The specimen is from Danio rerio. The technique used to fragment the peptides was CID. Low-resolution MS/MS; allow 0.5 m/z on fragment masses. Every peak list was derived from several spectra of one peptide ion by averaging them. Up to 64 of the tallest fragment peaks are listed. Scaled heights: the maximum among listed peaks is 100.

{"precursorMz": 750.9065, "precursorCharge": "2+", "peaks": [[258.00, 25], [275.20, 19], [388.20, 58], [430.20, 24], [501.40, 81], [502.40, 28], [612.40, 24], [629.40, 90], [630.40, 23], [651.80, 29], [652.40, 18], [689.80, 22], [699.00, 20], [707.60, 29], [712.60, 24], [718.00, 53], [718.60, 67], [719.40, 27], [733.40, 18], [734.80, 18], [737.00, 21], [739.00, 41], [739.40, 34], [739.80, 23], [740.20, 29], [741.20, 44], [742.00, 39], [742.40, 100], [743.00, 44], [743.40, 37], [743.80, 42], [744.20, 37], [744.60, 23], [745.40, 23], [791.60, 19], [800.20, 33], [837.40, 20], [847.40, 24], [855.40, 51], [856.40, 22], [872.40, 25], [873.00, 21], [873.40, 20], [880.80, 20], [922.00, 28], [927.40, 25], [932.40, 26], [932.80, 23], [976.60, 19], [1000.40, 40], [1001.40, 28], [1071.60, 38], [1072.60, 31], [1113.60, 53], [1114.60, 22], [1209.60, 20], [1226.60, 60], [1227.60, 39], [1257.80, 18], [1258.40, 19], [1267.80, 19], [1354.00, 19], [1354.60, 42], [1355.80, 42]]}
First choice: NEWSELLQILQK (firm, 99%)
Molecular formula: C68H109N17O21
Explained intensity: 46%
Cleavages seen: 9 of 11
Stretches of unproven order: N1-E2, S4-E5
Peaks accounted for:
- 258.00: y2-NH3
- 275.20: y2
- 388.20: y3
- 430.20: b3
- 501.40: y4
- 502.40: y4 M+1
- 612.40: y5-NH3
- 629.40: y5
- 630.40: y5 M+1
- 742.40: y6
- 855.40: y7
- 856.40: y7 M+1
- 872.40: b7
- 1000.40: b8
- 1001.40: b8 M+1
- 1071.60: y9
- 1072.60: y9 M+1
- 1113.60: b9
- 1114.60: b9 M+1
- 1209.60: b10-NH3
- 1226.60: b10
- 1227.60: b10 M+1
- 1257.80: y10
- 1354.60: b11